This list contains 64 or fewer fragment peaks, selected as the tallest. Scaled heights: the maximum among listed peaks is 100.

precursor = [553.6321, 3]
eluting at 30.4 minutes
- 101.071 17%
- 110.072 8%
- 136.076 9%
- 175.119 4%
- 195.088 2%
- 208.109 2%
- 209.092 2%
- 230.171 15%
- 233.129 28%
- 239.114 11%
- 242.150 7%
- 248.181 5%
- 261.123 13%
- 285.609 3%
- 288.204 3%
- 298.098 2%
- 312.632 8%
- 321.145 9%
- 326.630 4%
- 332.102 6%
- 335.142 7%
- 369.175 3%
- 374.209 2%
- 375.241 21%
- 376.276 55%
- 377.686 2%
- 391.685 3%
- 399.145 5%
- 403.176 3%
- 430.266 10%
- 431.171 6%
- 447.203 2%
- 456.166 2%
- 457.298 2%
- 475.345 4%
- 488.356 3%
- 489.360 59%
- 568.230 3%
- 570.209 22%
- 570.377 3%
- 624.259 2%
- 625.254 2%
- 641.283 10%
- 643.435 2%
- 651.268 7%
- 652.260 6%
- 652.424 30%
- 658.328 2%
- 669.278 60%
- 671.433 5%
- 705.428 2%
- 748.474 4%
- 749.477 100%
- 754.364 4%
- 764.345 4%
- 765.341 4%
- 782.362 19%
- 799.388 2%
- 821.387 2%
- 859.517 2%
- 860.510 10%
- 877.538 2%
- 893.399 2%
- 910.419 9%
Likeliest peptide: THC[Carbamidomethyl]GNVLQPYLK[TMT6plex] - 99%
Modifications: carbamidomethylation on C3 and a TMT 6/10/11-plex tag on K12; Formula: C71[13C]4H120N19[15N]O20S; Calculated monoisotopic mass: 1657.8813 Da; Mass error: -4.1 ppm; Matched intensity: 85%; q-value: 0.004; Protein match: Phytanoyl-CoA hydroxylase-interacting protein (Phyhip, Q8K0S0); Position in protein: 154-165; Protein's organism: Mus musculus; Precursor neutral mass: 1657.874 Da; Stretches of unproven order: T1-H2
Peaks accounted for:
376.276 y(1)
489.360 y(2)
652.424 y(3)
749.477 y(4)
375.241 y(4)++
877.538 y(5)
239.114 b(2)
399.145 b(3)
456.166 b(4)
570.209 b(5)
285.609 b(5)++
669.278 b(6)
335.142 b(6)++
782.362 b(7)
391.685 b(7)++
910.419 b(8)
860.510 y(5)-NH3
651.268 b(6)-H2O
326.630 b(6)-NH3++
764.345 b(7)-H2O
765.341 b(7)-NH3
893.399 b(8)-NH3
447.203 b(8)-NH3++
641.283 a(6)
754.364 a(7)
233.129 PY-CO internal
242.150 LQ internal
261.123 PY internal
298.098 HC[Carbamidomethyl] internal
332.102 C[Carbamidomethyl]GN internal
374.209 PYL internal
431.171 C[Carbamidomethyl]GNV internal
101.071 Imm-Q
110.072 Imm-H
136.076 Imm-Y
230.171 intact tag

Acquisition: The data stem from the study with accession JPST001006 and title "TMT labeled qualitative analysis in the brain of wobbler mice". Species of origin: Mus musculus. Conditions of this sample: material: brain; tmt mix: wobbler and wild type; fraction: 12. The proteins underwent trypsin digestion. Run on Q Exactive.